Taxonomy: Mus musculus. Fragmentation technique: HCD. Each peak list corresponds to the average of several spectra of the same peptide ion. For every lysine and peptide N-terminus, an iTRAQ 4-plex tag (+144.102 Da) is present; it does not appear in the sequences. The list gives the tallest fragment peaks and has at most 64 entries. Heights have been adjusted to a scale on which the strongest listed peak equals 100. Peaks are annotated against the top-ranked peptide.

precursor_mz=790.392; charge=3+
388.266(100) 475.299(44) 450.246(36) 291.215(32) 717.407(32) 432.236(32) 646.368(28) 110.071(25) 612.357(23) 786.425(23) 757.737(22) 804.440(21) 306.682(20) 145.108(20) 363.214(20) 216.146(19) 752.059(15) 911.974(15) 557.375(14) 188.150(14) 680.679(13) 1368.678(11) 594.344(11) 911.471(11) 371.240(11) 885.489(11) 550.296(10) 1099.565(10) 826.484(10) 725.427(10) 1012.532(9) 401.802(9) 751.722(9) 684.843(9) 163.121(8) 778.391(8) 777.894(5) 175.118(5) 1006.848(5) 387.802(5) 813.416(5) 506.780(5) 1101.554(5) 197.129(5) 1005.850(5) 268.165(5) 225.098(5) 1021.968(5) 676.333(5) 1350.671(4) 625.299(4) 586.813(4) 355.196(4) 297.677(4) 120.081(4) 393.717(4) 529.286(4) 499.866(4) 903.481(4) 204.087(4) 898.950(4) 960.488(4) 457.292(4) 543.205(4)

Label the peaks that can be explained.
110.071 = imm H, 120.081 = imm F, 145.108 = intact tag, 188.150 = a1, 197.129 = int. PV, 216.146 = b1, 225.098 = int. HS, 268.165 = int. PVA, 291.215 = y1, 297.677 = y4-H2O 2+, 306.682 = y4 2+, 355.196 = int. SPVA, 363.214 = b2, 371.240 = y2-NH3, 388.266 = y2, 432.236 = b3-H2O, 450.246 = b3, 457.292 = y3-H2O, 475.299 = y3, 506.780 = y8 2+, 529.286 = b4-H2O, 550.296 = y9 2+, 594.344 = y4-H2O, 612.357 = y4, 646.368 = b5, 684.843 = y12-H3PO4 2+, 717.407 = b6, 757.737 = precursor-H3PO4 3+, 777.894 = y14-H3PO4 2+, 778.391 = y14-H3PO4 2+ iso1, 786.425 = b7-H2O, 804.440 = b7, 813.416 = y15-H3PO4 2+, 826.484 = y6, 885.489 = b8-H2O, 898.950 = b17-H3PO4 2+, 911.471 = y17-H3PO4 2+, 911.974 = y17-H3PO4 2+ iso1, 1101.554 = b10-H3PO4, 1368.678 = y12-H3PO4

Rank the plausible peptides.
1) AFSPVASVES[+79.9663]ASGETLHSPK | 95%